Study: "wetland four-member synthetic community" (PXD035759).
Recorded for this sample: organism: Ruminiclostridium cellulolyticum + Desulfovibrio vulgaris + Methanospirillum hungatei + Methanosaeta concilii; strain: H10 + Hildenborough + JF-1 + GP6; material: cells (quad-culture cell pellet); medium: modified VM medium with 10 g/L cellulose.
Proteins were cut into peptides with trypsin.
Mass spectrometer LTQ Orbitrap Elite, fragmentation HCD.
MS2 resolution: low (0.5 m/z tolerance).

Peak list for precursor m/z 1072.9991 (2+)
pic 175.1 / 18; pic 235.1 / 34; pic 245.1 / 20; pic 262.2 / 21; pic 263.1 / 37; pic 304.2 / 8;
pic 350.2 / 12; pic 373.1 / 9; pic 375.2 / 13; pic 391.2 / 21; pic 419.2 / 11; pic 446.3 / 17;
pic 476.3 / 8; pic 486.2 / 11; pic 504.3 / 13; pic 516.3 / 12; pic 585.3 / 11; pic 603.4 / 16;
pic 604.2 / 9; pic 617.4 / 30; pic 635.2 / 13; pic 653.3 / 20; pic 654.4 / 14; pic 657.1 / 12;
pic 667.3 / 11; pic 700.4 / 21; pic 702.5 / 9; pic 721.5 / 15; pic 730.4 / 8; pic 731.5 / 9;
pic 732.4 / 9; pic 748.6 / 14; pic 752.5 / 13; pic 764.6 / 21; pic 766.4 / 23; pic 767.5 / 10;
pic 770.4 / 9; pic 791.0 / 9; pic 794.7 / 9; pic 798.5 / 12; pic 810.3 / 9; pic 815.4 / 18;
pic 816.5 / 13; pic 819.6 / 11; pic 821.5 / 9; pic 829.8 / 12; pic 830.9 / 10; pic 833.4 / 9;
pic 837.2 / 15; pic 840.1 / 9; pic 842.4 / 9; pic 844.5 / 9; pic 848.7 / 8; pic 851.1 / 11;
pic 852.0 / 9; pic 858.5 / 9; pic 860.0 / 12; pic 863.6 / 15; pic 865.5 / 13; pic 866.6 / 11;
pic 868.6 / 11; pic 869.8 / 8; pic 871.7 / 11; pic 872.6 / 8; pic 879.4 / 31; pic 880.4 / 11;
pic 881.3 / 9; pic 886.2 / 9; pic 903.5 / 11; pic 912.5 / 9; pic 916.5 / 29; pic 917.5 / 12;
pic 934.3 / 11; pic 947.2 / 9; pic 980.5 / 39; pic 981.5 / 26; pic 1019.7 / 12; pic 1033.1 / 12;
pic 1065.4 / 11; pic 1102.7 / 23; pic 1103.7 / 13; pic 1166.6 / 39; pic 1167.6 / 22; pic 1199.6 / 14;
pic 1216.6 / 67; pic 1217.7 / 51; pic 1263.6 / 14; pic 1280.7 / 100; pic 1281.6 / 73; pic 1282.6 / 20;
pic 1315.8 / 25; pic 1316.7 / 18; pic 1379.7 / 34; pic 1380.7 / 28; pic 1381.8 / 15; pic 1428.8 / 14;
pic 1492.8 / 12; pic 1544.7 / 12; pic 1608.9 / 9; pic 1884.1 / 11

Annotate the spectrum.
1280.7 y11, 1281.6 y11 isotope, 1166.6 y10, 980.5 y9, 263.1 b2, 1379.7 y12, 235.1 a2, 879.4 y8, 617.4 y6, 1380.7 y12 isotope, 981.5 y9 isotope, 766.4 b7, 1167.6 y10 isotope, 262.2 y2, 245.1 b2-H2O or y2-NH3, 653.3 b6, 175.1 y1, 446.3 y4, 1263.6 y11-NH3, 375.2 y3, 865.5 b8, 1492.8 y13, 350.2 b3, 880.4 y8 isotope, 419.2 b4-H2O, 767.5 b7 isotope

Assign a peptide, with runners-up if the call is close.
VYSSTDLVNWTDM(ox)GNALSR
Chance of being right: 0.99
Other contenders: -